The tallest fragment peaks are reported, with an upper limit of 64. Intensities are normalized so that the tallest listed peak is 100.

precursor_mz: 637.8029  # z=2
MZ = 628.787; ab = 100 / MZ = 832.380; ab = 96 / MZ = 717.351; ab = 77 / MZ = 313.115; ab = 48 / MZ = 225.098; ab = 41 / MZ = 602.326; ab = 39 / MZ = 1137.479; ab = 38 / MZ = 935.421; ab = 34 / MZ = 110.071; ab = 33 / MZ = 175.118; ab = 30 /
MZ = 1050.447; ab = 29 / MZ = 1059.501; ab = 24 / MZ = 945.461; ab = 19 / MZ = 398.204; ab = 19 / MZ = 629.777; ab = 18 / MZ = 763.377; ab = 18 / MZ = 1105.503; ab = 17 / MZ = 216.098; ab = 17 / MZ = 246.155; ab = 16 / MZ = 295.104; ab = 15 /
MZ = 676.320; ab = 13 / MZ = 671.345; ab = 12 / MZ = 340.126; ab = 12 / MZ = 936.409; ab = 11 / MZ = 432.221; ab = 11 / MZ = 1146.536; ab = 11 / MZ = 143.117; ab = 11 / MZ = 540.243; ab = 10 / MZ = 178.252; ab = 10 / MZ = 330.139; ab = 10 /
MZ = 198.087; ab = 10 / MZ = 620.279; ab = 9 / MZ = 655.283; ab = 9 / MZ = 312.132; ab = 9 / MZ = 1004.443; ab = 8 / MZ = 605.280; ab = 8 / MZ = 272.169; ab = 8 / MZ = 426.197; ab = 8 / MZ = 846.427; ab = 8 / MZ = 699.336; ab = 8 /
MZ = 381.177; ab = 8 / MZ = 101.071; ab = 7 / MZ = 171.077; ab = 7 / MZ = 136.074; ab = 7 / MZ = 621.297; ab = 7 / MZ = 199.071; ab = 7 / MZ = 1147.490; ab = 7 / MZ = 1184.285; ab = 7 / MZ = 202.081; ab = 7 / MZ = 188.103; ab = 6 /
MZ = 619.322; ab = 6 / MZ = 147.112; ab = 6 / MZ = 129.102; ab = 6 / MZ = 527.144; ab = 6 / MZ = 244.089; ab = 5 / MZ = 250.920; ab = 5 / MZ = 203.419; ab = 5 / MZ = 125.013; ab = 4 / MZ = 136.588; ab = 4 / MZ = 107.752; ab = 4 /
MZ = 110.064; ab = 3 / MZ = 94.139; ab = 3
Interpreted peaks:
y1 +R: 175.118
y3 +QE: 432.221
y5 +GL: 602.326
y6 +N[Deamidated]: 717.351
y7 +D: 832.380
y8 +L: 945.461
y9 +N: 1059.501
y10 +S: 1146.536
b2 +QS: 216.098
b3 +N: 330.139
y6-18: 699.336
b2-18: 198.087
b2-17: 199.071
b3-18: 312.132
b3-17: 313.115
b4-17: 426.197
b5-18: 540.243
a1: 101.071
a2: 188.103
p-18(2+): 628.787
SN internal: 202.081
What it could be:
1) QSNLDN[Deamidated]GLQER (high, 99%)
Elemental formula: C50H83N17O22
Theoretical neutral mass: 1273.5899 Da
Precursor error: +1.1 ppm
Bond coverage: 8 of 10
Residues the ladder does not order: G7-L8, Q9-E10

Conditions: Conditions of this sample: organism: Saccharomyces cerevisiae. The protease here was trypsin. Peptide fragmentation: HCD.